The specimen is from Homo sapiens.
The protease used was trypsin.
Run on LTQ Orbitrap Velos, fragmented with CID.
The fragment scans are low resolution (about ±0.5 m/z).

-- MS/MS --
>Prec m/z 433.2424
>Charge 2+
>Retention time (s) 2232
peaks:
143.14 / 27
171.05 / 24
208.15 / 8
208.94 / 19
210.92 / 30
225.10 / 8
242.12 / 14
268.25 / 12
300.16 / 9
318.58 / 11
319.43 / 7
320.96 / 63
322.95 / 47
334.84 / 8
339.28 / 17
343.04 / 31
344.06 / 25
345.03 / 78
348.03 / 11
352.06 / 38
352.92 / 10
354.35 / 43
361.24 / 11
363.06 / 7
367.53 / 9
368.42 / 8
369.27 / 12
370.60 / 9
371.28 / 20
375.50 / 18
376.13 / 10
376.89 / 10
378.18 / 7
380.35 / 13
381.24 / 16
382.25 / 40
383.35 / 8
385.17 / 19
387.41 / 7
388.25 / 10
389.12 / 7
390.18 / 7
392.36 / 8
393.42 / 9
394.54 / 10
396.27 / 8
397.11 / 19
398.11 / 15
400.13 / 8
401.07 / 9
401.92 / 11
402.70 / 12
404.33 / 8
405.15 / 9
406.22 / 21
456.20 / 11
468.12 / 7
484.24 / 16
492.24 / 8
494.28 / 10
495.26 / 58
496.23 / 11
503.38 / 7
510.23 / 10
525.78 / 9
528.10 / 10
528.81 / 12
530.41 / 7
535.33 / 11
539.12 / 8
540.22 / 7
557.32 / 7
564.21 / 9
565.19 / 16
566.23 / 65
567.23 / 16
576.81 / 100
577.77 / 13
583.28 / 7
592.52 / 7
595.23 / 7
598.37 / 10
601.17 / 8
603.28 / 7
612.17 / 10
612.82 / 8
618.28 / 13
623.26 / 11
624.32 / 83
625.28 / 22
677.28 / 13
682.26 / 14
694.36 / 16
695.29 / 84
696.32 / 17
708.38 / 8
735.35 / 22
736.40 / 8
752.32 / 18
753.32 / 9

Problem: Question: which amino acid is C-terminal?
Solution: Lysine (K)

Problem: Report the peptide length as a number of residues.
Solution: Peptide length = 8 residues.

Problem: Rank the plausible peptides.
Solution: GLEAIC[Carbamidomethyl]AK[Label:2H(4)]
Conf.: 98%

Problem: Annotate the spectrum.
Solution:
m/z 143.14: a(2)
m/z 171.05: b(2)
m/z 300.16: b(3)
m/z 382.25: y(3)
m/z 383.35: y(3) M+1
m/z 484.24: b(5)
m/z 495.26: y(4)
m/z 496.23: y(4) M+1
m/z 566.23: y(5)
m/z 567.23: y(5) M+1
m/z 677.28: y(6)-H2O
m/z 695.29: y(6)
m/z 696.32: y(6) M+1

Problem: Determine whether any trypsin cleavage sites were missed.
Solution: Zero.

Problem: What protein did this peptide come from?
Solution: Delta(24)-sterol reductase (DHCR24, Q15392), residues 247 to 254.

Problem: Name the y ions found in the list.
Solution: y3, y4, y5 and y6.

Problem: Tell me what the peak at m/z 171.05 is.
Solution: m/z 171.05 is labelled b(2), which refers to the first 2 residues (GL), charge 1+.